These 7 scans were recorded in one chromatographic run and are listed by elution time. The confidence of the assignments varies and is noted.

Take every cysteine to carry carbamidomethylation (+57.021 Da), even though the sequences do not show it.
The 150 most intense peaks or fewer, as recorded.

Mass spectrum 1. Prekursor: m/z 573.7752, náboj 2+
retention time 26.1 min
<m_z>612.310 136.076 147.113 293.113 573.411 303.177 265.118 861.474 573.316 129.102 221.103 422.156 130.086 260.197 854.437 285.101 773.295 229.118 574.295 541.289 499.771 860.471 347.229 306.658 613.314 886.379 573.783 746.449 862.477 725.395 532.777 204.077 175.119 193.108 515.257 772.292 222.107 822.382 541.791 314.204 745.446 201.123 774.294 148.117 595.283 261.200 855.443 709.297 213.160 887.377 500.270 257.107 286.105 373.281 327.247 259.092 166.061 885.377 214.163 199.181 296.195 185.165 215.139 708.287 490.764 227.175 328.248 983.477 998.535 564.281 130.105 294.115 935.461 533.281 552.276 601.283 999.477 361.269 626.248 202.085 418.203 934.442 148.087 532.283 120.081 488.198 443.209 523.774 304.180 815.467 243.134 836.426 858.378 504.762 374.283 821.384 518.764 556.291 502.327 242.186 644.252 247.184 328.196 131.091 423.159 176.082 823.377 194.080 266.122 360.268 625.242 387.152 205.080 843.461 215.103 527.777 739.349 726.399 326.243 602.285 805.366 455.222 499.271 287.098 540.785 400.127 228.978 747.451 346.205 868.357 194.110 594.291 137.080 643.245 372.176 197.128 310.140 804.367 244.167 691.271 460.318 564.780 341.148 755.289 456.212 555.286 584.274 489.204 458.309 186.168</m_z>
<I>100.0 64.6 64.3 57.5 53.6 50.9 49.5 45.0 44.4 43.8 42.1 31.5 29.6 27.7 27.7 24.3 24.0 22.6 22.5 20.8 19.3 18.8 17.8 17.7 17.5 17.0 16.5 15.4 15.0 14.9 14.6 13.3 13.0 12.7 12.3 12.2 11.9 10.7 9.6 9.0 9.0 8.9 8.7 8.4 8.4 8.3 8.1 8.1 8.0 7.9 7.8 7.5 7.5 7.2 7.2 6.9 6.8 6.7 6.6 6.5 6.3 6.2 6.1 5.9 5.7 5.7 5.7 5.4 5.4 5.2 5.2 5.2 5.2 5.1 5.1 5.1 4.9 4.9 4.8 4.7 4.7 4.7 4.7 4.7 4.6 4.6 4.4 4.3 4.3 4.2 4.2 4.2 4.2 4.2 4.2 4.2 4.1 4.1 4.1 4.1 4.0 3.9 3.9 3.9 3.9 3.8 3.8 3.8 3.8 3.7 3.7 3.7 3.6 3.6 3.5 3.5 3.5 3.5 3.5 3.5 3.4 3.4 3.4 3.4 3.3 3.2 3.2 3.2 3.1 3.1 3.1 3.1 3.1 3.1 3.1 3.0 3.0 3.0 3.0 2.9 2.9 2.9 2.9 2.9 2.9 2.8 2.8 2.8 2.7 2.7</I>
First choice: no reliable match

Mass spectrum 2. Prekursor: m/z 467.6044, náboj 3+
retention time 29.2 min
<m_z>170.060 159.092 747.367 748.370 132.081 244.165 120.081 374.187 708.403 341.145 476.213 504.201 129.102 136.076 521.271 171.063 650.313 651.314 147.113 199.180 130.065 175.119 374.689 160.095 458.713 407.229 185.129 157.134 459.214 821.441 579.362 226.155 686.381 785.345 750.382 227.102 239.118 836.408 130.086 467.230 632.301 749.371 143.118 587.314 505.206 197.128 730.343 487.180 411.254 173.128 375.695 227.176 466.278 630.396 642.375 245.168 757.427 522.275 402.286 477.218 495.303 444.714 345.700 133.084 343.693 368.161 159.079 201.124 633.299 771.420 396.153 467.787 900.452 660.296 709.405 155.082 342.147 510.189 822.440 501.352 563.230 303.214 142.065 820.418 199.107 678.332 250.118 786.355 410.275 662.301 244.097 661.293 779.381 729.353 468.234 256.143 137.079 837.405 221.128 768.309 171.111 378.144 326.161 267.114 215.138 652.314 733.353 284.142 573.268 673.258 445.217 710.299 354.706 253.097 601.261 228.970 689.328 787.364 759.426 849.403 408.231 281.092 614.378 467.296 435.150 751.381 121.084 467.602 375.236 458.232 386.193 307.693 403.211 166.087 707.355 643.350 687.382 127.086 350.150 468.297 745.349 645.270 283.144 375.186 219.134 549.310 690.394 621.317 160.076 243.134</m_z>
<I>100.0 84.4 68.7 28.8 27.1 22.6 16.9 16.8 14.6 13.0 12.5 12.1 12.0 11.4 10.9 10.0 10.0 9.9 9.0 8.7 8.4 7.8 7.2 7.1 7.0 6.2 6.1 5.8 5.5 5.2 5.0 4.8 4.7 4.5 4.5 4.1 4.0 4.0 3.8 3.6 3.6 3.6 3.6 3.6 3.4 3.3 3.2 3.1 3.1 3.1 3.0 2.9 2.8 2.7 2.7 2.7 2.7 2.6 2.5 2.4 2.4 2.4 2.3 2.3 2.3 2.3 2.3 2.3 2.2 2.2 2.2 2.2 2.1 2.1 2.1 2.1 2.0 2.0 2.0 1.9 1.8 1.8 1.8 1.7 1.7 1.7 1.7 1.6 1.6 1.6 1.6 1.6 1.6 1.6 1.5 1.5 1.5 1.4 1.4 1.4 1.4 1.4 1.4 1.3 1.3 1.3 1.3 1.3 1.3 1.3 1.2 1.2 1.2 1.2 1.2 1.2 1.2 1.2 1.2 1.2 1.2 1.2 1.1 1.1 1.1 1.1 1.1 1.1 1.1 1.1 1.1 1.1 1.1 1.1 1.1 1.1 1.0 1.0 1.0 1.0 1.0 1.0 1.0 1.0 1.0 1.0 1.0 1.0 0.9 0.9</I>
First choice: unknown

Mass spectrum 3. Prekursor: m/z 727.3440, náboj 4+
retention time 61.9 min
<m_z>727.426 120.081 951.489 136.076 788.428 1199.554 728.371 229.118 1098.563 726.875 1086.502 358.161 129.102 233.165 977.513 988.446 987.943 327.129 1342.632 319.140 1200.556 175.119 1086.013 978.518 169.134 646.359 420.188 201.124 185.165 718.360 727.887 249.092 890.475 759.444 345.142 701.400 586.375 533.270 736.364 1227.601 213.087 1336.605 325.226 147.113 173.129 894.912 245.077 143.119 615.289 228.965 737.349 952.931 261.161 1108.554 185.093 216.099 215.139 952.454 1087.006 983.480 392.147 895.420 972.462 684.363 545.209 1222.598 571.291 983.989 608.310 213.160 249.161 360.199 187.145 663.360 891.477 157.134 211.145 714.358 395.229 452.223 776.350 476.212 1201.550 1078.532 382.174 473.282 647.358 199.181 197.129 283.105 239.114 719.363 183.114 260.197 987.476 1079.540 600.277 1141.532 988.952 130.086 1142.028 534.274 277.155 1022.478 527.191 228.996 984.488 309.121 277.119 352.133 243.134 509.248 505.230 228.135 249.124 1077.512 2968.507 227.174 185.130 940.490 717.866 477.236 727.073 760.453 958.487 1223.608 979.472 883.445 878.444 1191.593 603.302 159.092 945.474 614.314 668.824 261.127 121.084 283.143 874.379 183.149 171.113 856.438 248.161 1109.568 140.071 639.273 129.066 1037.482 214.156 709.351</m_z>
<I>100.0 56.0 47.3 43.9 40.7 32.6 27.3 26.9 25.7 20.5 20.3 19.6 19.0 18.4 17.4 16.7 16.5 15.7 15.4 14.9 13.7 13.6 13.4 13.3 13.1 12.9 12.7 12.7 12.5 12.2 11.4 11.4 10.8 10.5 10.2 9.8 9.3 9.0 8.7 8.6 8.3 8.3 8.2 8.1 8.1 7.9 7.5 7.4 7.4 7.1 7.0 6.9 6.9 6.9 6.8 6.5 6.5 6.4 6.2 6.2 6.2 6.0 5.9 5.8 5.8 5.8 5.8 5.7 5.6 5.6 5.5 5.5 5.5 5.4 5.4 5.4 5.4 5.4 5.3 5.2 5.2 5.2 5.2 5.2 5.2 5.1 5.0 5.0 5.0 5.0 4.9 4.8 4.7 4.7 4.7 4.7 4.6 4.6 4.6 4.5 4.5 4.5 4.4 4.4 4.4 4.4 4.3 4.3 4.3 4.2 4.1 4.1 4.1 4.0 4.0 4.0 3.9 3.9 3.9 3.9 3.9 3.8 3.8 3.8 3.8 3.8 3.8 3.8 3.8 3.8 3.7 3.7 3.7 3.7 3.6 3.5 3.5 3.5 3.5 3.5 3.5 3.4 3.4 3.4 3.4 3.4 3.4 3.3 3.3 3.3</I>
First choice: FLN[Deamidated]MVQPVADSLDHHPDLCVYYNR via the M+2 peak (confidence 0.65); else FLNMVQ[Deamidated]PVADSLDHHPDLCVYYNR via the M+2 peak (confidence 0.20)
Peak labels under the best match:
immonium F 120.081
immonium F M+1 121.084
immonium Y 136.076
y1 175.119
a2 233.165
b2 261.161
y3 452.223
y9 2+ 600.277
y4 615.289
y5 714.358
y11 2+ 737.349
y6 874.379
y14 2+ 894.912
y14 2+ M+1 895.420
y7 987.476
y16 2+ 987.943
y16 2+ M+1 988.446
y16 2+ M+2 988.952
y17 2+ 1037.482
y18 2+ 1086.013
y19-NH3 2+ 1141.532
y19-NH3 2+ M+1 1142.028
y9 1199.554
y9 M+1 1200.556
y9 M+2 1201.550
y10 1336.605

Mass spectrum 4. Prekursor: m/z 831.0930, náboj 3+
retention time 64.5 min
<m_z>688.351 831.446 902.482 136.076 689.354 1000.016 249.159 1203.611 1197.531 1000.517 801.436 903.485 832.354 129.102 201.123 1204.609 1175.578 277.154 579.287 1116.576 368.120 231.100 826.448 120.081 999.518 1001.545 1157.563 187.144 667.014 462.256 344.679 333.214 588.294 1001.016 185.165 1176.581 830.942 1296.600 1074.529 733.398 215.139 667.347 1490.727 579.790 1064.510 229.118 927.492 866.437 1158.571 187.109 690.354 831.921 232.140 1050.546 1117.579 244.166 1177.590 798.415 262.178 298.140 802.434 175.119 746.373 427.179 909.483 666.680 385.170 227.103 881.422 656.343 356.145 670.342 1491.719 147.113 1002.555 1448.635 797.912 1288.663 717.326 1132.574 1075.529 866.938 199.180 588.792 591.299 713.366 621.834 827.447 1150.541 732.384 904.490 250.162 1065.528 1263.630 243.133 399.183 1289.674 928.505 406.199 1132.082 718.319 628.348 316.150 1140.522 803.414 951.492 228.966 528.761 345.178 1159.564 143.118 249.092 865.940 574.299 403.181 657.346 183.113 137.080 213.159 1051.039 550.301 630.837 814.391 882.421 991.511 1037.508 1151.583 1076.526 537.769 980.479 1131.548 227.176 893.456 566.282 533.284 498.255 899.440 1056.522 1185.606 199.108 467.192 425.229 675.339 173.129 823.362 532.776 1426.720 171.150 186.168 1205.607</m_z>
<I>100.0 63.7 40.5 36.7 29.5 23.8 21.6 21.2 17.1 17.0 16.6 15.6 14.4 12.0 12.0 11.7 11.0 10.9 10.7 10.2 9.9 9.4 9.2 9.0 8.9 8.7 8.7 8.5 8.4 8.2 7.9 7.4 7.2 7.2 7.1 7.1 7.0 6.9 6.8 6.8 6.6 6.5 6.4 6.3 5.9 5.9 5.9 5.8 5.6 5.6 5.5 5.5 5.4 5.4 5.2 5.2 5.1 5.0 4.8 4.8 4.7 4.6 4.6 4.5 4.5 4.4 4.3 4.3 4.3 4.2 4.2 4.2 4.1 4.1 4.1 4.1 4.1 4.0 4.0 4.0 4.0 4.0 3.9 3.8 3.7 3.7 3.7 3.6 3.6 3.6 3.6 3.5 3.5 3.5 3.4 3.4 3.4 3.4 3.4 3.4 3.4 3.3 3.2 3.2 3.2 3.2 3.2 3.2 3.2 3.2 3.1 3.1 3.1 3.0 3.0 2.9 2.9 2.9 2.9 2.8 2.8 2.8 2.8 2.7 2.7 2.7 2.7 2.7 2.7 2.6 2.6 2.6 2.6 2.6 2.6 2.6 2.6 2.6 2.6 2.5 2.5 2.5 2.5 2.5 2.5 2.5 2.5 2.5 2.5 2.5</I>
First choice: unknown

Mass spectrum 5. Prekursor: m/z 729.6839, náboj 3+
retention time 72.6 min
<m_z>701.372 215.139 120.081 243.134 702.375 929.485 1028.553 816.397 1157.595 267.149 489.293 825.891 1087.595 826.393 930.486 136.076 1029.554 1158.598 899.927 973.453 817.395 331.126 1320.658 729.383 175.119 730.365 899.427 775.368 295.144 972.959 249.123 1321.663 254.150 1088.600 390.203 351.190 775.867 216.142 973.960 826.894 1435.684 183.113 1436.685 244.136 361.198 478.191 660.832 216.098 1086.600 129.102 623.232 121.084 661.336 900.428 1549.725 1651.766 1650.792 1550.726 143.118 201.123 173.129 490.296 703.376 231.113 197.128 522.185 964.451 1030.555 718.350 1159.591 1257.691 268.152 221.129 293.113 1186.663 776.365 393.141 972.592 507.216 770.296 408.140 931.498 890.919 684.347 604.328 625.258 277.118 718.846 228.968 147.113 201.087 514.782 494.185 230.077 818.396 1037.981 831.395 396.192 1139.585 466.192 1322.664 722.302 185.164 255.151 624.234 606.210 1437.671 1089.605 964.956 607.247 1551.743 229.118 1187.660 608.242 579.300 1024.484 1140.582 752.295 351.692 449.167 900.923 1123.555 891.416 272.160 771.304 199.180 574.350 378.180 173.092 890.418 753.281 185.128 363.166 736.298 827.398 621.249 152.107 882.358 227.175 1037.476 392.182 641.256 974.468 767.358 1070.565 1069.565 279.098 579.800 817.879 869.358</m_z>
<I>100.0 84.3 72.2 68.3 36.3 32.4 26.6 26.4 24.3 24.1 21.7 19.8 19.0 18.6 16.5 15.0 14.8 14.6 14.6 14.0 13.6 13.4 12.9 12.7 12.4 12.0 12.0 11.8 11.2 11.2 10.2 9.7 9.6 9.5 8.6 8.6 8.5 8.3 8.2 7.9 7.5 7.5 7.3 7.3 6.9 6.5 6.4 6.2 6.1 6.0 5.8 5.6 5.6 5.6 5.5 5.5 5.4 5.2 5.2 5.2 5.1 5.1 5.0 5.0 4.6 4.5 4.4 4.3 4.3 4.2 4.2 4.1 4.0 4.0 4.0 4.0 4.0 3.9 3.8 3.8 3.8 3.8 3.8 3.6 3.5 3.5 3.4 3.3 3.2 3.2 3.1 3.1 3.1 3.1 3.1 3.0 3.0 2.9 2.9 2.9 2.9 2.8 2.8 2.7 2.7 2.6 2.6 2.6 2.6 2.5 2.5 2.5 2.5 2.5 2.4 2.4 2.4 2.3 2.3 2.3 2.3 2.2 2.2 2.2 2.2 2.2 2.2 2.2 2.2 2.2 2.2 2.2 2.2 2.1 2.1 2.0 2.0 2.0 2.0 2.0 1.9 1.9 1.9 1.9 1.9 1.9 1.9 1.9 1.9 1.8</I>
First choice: no peptide assigned

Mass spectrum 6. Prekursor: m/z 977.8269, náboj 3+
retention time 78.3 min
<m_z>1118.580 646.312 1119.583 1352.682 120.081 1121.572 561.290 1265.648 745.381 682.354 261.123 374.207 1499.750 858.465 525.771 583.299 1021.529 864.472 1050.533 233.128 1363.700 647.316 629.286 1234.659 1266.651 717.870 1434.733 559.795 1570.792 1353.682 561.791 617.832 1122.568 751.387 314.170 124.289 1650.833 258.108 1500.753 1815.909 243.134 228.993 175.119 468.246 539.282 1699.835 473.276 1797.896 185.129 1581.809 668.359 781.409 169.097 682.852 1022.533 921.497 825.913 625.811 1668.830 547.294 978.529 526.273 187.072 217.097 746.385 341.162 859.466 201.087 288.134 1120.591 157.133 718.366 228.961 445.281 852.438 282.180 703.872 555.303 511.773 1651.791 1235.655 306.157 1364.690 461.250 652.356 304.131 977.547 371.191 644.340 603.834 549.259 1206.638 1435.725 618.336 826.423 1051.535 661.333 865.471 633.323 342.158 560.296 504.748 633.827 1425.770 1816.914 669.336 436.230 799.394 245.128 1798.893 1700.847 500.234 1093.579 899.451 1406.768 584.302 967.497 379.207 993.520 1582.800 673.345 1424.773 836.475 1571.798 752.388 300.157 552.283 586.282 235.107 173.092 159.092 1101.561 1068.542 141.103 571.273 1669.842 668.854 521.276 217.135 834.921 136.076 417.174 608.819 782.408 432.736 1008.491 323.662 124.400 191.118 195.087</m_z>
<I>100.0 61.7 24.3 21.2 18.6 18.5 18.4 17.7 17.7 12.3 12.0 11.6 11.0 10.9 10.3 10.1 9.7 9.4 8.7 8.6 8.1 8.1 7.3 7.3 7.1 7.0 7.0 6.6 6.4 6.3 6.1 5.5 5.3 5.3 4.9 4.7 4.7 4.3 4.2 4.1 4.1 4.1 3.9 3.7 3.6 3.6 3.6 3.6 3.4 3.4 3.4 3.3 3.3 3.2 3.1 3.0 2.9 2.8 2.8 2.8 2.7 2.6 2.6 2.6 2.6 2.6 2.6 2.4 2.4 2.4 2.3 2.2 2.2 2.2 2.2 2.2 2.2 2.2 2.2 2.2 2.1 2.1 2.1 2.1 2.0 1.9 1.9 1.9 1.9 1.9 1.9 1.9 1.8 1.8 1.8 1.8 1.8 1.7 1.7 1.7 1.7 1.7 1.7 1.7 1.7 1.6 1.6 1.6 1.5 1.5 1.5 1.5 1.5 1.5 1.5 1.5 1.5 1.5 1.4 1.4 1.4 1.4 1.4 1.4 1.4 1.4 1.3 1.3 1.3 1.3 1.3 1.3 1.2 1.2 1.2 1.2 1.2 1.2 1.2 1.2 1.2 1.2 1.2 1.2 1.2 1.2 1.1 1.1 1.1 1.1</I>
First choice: unidentified

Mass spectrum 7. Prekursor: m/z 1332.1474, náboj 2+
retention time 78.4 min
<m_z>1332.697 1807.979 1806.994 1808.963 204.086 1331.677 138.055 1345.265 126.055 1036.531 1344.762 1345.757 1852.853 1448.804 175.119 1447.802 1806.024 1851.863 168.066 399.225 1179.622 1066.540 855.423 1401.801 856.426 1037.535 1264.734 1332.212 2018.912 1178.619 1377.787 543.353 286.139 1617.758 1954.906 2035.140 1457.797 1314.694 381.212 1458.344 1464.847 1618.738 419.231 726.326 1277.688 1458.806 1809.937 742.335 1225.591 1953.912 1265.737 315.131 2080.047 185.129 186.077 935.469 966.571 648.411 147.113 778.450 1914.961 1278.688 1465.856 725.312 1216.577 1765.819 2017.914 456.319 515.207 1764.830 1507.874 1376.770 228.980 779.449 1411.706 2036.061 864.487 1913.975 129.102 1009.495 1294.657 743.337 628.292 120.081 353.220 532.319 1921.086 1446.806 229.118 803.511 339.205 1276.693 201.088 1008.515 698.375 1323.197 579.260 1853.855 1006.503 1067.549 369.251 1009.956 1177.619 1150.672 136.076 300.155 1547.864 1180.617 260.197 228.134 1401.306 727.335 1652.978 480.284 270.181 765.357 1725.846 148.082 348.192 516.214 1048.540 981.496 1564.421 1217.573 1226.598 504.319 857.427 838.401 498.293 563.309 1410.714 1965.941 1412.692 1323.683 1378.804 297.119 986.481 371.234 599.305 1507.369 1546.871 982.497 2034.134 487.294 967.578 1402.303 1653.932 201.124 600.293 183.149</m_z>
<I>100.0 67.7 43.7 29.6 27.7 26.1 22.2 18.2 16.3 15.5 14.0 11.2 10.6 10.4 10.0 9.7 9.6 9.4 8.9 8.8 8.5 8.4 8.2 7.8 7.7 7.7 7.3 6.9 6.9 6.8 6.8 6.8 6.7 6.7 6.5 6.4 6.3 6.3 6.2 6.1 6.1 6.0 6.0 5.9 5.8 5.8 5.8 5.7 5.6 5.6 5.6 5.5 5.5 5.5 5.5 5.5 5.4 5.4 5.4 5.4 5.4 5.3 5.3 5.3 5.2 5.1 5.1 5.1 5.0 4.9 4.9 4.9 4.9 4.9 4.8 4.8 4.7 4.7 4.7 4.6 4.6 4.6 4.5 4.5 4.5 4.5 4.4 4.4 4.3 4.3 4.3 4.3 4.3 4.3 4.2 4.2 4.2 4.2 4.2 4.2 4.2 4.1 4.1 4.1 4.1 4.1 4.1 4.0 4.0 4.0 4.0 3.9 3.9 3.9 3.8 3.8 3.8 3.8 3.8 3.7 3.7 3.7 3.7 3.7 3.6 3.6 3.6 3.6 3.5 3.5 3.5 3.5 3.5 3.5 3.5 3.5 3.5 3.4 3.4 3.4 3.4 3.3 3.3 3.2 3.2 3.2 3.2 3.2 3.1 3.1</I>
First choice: EVGLVEALSFCYDISDTDFQILK via the M+1 peak (confidence 0.99)
Share of listed intensity explained: 14%
Bond coverage: 15 of 22
Peak labels:
immonium F 120.081
y1-H2O 129.102
immonium Y 136.076
y1 147.113
a2 201.124
b2 229.118
y2 260.197
b3 286.139
b4-H2O 381.212
b4 399.225
b5-H2O 480.284
b5 498.293
y5 648.411
b7 698.375
y7 864.487
y17-H2O 2+ 1009.495
y17-NH3 2+ 1009.956
y9-H2O 1048.540
y9 1066.540
y9 M+1 1067.549
y10 1179.622
y10 M+1 1180.617
y11 1294.657
y13 1617.758
y14 1764.830
y14 M+1 1765.819
y15 1851.863
y15 M+1 1852.853
y15 M+2 1853.855

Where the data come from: Conditions of this sample: organism: Metallosphaera javensis and Candidatus Micrarchaeota ARM-1; material: whole cells; treatment: co-culture with symbiont ARM-1. Digestion enzyme: trypsin. Recorded with HCD fragmentation (instrument: Orbitrap Exploris 480).